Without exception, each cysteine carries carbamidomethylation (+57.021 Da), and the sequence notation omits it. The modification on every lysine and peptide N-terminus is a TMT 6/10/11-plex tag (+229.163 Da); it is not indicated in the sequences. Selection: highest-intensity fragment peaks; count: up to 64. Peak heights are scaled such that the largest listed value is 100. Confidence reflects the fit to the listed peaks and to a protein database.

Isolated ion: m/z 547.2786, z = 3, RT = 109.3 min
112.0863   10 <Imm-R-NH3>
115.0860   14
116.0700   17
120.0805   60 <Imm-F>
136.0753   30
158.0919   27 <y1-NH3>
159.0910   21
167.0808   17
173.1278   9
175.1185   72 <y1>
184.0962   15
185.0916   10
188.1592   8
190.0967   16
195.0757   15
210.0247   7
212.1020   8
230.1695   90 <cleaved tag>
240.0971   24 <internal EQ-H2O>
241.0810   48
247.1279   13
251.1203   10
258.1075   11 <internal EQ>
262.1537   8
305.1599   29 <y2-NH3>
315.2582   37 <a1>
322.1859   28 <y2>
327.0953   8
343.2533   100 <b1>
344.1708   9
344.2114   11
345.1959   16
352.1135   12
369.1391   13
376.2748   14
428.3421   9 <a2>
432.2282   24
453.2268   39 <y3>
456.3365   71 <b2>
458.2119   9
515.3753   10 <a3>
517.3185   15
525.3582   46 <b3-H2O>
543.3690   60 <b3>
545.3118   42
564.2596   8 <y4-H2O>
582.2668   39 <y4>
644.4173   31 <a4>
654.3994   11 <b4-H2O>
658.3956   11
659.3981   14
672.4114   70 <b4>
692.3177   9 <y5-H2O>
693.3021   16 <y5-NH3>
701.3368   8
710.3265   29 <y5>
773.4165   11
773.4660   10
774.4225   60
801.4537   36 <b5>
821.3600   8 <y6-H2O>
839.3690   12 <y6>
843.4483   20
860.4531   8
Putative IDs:
#1 ILSEEEQEMFR 99%
Precursor mass error: +0.8 ppm
Matched intensity: 63%
Backbone bonds with an ion: 10 of 10
Measured neutral mass: 1638.814 Da
Stretches of unproven order: none
Another precursor seems to contribute: DSLIDSLT/2 at m/z 546.80, with 432.2282 [b2], 545.3118 [b3], 658.3956 [b4], 773.4165 [b5], 860.4531 [b6]

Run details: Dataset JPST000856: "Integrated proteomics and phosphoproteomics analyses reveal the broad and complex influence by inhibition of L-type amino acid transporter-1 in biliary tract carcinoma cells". The sample under study is from Homo sapiens. Conditions of this sample: strain: KKU-213; material: biliary tract cancer cells; extract: whole proteome. Digest: trypsin. Instrument used: Q Exactive.